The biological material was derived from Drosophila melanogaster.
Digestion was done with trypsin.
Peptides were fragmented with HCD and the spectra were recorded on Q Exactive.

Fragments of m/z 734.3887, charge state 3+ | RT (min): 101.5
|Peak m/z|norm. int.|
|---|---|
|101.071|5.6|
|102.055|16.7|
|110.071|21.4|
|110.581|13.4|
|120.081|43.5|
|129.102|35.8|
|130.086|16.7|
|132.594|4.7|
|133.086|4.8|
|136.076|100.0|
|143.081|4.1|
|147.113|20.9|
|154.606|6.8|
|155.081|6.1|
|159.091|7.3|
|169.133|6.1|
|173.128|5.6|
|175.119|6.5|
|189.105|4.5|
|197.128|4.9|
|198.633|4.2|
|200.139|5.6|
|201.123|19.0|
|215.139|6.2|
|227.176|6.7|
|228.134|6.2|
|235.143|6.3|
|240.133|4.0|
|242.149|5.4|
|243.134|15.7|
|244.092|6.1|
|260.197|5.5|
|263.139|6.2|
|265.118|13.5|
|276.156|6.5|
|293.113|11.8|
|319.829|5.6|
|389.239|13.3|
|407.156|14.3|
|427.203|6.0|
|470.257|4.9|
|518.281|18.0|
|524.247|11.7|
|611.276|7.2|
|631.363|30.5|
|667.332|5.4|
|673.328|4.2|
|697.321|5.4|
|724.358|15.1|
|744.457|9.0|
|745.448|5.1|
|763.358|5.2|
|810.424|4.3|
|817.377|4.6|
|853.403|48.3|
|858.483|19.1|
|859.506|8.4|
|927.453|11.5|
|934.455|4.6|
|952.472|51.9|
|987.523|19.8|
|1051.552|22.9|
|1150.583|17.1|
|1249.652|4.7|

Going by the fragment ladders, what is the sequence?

Neutral mass 2200.144 Da (precursor m/z 734.3887, 3+).

For the y series, read from the C-terminus and start from water plus a proton (19.018):
y1 147.113: +128.095 = K
y2 276.156: +129.043 = E
y3 389.239: +113.083 = L/I
y4 518.281: +129.042 = E
y5 631.363: +113.082 = L/I
y6 744.457: +113.094 = L/I
y7 858.483: +114.026 = N
y8 987.523: +129.040 = E
y9 1150.583: +163.060 = Y
y10 1249.652: +99.069 = V
Going from the last y ion to the whole peptide (MH+): 951.50 = a gap (residues unknown)

The b series goes from the N-terminus, and its starting value is a proton (1.007):
b(n) 524.247: +523.240 = a gap (residues unknown)
b(n) 611.276: +87.029 = S
b(n) 724.358: +113.082 = L/I
b(n) 853.403: +129.045 = E
b(n) 952.472: +99.069 = V
b(n) 1051.552: +99.080 = V

Result: [523.240 Da]SLEVVYENLLELEK, incomplete where a mass is shown. Any L could be I.

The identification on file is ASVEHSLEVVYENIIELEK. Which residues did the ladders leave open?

ASVEH weighs 523.239, for the gap of 523.240.
Calculated mass 2200.126 Da; observed 2200.144 Da.

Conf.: high
Peak annotations: immonium E 102.055 | immonium H 110.071 | y1-H2O 129.102 | y1-NH3 130.086 | immonium Y 136.076 | y1 147.113 | SL-CO internal 173.128 | NI-CO internal 200.139 | SL internal 201.123 | LE-CO internal 215.139 | II internal 227.176 | NI internal 228.134 | VY-CO internal 235.143 | b3-H2O 240.133 | LE internal 243.134 | EN internal 244.092 | VY internal 263.139 | YE-CO internal 265.118 | y2 276.156 | YE internal 293.113 | y3 389.239 | YEN internal 407.156 | b8++ 427.203 | ENII internal 470.257 | y4 518.281 | b5 524.247 | b6 611.276 | y5 631.363 | b7 724.358 | y6 744.457 | b8 853.403 | y7 858.483 | b9-H2O 934.455 | b9 952.472 | y8 987.523 | b10 1051.552 | y9 1150.583 | y10 1249.652